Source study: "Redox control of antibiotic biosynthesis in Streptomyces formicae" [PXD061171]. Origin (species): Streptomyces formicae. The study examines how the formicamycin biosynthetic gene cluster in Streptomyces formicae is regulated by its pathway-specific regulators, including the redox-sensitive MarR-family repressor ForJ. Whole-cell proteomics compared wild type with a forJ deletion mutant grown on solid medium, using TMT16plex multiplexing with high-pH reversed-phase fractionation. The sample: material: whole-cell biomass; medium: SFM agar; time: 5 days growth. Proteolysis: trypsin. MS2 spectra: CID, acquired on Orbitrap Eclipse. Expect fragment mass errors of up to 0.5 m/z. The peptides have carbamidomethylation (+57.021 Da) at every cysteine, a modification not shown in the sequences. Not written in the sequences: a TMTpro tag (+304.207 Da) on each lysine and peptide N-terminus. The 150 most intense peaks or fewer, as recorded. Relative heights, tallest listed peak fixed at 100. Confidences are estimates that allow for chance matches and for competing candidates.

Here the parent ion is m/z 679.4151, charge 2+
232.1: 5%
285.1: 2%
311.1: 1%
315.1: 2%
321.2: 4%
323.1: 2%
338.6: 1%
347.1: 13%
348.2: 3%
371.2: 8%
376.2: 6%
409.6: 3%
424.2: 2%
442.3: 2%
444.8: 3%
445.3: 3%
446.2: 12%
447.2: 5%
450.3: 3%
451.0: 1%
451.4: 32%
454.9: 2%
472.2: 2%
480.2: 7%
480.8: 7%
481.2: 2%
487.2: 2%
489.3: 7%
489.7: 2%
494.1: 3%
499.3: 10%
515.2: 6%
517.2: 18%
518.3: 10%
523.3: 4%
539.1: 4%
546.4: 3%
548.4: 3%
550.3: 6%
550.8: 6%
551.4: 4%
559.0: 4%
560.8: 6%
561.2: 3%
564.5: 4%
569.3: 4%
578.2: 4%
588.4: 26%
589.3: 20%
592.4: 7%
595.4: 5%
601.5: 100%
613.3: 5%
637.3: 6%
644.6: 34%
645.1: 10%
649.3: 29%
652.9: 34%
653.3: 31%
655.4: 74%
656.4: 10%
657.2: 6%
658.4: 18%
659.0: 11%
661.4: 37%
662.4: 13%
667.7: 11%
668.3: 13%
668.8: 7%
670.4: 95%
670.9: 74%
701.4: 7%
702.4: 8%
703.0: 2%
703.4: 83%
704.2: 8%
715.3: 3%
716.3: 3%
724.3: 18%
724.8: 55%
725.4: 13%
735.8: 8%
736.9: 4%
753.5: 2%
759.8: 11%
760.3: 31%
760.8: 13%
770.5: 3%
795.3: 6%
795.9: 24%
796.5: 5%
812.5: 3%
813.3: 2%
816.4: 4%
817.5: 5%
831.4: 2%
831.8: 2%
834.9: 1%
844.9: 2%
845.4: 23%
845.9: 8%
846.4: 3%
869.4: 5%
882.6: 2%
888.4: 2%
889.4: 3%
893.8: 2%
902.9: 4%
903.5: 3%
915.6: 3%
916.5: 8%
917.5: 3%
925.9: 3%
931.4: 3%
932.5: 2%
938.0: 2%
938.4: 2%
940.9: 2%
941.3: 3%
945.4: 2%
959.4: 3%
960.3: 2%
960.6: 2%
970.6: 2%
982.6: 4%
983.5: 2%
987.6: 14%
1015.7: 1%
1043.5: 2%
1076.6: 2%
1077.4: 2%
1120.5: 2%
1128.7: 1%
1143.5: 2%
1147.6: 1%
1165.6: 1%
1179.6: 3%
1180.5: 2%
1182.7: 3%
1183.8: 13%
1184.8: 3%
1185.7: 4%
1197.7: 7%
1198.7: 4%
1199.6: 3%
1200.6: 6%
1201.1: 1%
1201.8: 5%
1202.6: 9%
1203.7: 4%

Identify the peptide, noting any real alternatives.
ALVDAGRPVR, probability 98%

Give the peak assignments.
ion	m/z
y(3)	371.2
y(6)	655.4
y(7)	770.5
y(8)	869.4
y(9)	982.6
b(1)	376.2
b(2)	489.3
b(3)	588.4
b(4)	703.4
b(7)	987.6
b(9)	1183.8
precursor-H2O 2+	670.4
y(6) isotope	656.4
y(9) isotope	983.5
b(9) isotope	1184.8

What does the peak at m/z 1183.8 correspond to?
The ion b(9) gives the peak at m/z 1183.8; it corresponds to the first 9 residues (ALVDAGRPV), charge 1+.